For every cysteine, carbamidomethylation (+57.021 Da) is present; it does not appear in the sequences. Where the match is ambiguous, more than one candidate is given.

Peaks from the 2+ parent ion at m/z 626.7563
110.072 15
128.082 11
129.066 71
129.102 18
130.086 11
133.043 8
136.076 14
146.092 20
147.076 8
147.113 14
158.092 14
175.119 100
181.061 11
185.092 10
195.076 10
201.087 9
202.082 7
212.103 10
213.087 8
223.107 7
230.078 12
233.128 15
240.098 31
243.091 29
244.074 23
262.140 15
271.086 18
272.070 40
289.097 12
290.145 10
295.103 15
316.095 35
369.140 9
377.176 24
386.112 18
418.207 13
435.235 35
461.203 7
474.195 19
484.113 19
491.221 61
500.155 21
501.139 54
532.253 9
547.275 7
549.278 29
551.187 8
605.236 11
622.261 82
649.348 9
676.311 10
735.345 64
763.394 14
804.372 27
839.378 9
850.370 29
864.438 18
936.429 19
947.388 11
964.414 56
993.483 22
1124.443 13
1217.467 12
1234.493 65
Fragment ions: 175.119 y1 +R, 290.145 y2 +D, 377.176 y3 +S, 491.221 y4 +N, 622.261 y5 +M, 735.345 y6 +L, 850.370 y7 +D, 964.414 y8 +N, 1124.443 y9 +C, 289.097 b2 +QC, 158.092 y1-NH3, 474.195 y4-NH3, 605.236 y5-NH3, 947.388 y8-NH3, 271.086 b2-H2O, 272.070 b2-NH3, 386.112 b3-NH3, 500.155 b4-H2O, 501.139 b4-NH3, 202.082 NS internal, 230.078 ND internal, 133.043 imm C(cam)
Peptide: QCNDLMNSDR (0.99)
Monoisotopic mass: 1251.4972 Da
Error: +0.7 ppm
Explained intensity: 48%
Bond coverage: 9 of 9
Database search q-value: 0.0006
Protein match: Golgin subfamily A member 2-like (LOC118273377, A0A2H1W370)
Location: 502-511
Species: Spodoptera frugiperda
Neutral mass: 1251.498 Da
Residues the ladder does not order: none

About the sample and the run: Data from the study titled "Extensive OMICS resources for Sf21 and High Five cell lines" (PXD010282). Species in the dataset: Spodoptera frugiperda and Trichoplusia ni. Experimental condition: strain: Sf21; material: cells; extract: tryptic peptides, high pH reversed-phase prefractionated; method: MaxQuant Andromeda peak list, HCD FTMS. Proteolysis: trypsin. Fragment peaks have been charge-reduced to 1+ wherever their charge could be determined.